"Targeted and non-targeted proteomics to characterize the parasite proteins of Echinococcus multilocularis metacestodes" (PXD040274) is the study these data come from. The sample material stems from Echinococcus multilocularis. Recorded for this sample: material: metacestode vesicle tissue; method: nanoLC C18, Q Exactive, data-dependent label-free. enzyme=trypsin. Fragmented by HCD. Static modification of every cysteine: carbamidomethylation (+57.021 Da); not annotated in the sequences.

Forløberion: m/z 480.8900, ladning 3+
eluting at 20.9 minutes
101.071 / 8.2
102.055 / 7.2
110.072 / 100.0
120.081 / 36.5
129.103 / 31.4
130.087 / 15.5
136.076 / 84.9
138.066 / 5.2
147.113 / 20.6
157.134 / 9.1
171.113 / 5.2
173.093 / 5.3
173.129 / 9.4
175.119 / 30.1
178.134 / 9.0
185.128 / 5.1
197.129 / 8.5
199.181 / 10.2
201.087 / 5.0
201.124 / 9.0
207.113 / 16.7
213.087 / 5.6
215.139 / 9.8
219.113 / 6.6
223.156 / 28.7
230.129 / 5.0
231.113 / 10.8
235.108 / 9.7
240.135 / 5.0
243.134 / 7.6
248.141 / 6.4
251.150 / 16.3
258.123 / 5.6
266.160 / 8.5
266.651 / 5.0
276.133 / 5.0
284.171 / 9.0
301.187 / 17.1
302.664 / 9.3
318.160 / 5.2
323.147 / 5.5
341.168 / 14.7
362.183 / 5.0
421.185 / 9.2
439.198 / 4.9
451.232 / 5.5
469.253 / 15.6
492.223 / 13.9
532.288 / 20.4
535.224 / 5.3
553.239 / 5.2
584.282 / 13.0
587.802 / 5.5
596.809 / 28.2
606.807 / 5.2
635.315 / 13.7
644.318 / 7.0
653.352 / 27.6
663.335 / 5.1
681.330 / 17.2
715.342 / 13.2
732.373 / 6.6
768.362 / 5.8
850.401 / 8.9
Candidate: QFYAYSPDGGAHK
Confidence in the match: confident
Could also be: none found
Mods: none
Calculated mass: 1439.6470 Da
Explained intensity: 54%
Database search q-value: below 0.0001
Peak identities: a1 at 101.071, Imm-H at 110.072, Imm-F at 120.081, y1-H2O at 129.103, y1-NH3 at 130.087, Imm-Y at 136.076, y1 at 147.113, int YA-CO at 207.113, int PD at 213.087, int YA at 235.108, a2 at 248.141, b2-H2O at 258.123, y2-H2O at 266.160, b2 at 276.133, y2 at 284.171, int GGAH at 323.147, y7++ at 341.168, b3-H2O at 421.185, b3 at 439.198, y5 at 469.253, b4-H2O at 492.223, int PDGGAH at 535.224, y6 at 584.282, y7 at 681.330, y8 at 768.362